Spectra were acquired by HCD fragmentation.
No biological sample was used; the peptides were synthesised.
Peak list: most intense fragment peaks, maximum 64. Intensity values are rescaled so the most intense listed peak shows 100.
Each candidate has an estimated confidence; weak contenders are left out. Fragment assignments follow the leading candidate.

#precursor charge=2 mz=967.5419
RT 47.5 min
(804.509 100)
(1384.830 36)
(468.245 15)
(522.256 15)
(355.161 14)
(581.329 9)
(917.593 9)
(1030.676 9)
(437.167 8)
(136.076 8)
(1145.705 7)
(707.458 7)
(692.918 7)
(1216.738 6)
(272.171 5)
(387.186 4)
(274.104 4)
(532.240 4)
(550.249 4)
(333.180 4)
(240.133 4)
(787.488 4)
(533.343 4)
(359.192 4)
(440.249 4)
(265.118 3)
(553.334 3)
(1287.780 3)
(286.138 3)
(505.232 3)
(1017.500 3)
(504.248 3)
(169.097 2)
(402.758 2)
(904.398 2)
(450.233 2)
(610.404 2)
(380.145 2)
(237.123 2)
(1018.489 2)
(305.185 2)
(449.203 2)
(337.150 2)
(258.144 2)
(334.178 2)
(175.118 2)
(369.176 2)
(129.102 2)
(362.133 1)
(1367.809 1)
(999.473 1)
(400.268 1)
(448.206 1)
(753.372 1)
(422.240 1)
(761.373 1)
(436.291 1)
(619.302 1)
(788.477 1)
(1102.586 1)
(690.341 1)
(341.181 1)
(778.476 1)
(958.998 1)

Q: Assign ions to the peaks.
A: 136.076 immonium Y | 169.097 internal PA | 175.118 y1 | 237.123 a2 | 240.133 internal PAA | 265.118 b2 | 272.171 y2 | 274.104 internal TDG | 286.138 internal DGL | 355.161 internal PAAD | 362.133 b3-H2O | 380.145 b3 | 387.186 internal TDGL | 400.268 y3 | 436.291 internal PPLK | 437.167 b4 | 468.245 internal PAADL | 522.256 a5 | 532.240 b5-H2O | 533.343 internal PPPLK | 550.249 b5 | 581.329 internal PAADLI | 610.404 y5 | 692.918 y13(2+) | 707.458 y6 | 787.488 y7-NH3 | 804.509 y7 | 904.398 b9 | 917.593 y8 | 999.473 b10-H2O | 1030.676 y9 | 1145.705 y10 | 1216.738 y11 | 1287.780 y12 | 1367.809 y13-NH3 | 1384.830 y13

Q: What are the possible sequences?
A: YTDGLPAADLIPPPLKPR
Estimated probability: 0.99

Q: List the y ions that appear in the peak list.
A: y1, y2, y3, y5, y6, y7, y8, y9, y10, y11, y12 and y13.